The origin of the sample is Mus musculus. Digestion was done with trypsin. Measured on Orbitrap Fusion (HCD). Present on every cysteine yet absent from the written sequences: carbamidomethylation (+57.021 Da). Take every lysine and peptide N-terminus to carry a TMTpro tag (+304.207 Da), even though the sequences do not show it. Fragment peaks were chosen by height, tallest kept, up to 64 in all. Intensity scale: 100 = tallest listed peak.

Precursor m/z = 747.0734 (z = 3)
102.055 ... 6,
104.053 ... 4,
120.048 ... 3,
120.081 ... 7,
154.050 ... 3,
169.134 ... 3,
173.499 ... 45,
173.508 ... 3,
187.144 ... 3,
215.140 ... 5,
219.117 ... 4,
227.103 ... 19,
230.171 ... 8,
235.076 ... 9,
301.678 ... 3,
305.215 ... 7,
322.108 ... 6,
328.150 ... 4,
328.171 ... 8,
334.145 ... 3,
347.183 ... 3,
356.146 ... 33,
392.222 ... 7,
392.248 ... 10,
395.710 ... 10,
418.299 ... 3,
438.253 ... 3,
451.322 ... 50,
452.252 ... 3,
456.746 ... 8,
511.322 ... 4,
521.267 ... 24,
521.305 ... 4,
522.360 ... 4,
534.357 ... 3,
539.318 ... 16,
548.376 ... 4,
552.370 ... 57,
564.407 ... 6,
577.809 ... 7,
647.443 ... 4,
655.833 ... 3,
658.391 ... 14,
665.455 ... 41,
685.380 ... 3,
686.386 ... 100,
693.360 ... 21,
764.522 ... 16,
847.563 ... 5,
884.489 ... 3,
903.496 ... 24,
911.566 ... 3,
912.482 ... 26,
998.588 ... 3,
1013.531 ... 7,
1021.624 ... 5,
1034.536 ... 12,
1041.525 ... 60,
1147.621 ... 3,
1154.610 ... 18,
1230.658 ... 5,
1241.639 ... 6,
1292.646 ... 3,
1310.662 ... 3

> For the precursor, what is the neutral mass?
Take the m/z, subtract 1.00728, multiply what remains by 3, and you get 2238.198 Da.

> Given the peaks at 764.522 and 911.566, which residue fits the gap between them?
Gap of 147.044 observed, consistent with residue mass 147.035 for methionine (M) with oxidation.

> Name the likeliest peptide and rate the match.
SFFPEEISSM[Oxidation]VLTK - 90%

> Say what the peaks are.
102.055 Imm-E; 104.053 Imm-M; 120.081 Imm-F; 187.144 internal LT-CO; 215.140 internal LT; 227.103 internal PE; 235.076 internal SM[Oxidation]; 305.215 cleaved tag; 322.108 internal SSM[Oxidation]; 334.145 internal SM[Oxidation]V; 356.146 internal PEE; 392.248 b1; 451.322 y1; 511.322 a2; 521.305 b2-H2O; 534.357 y2-H2O; 539.318 b2; 552.370 y2; 647.443 y3-H2O; 658.391 a3; 665.455 y3; 686.386 b3; 764.522 y4; 847.563 y5-CH4SO; 884.489 a5; 911.566 y5; 912.482 b5; 998.588 y6; 1013.531 a6; 1021.624 y7-CH4SO; 1041.525 b6; 1154.610 b7; 1241.639 b8; 1310.662 b9-H2O

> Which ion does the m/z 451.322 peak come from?
The peak at m/z 451.322 comes from y1, that is, the last residue (K), charge 1+.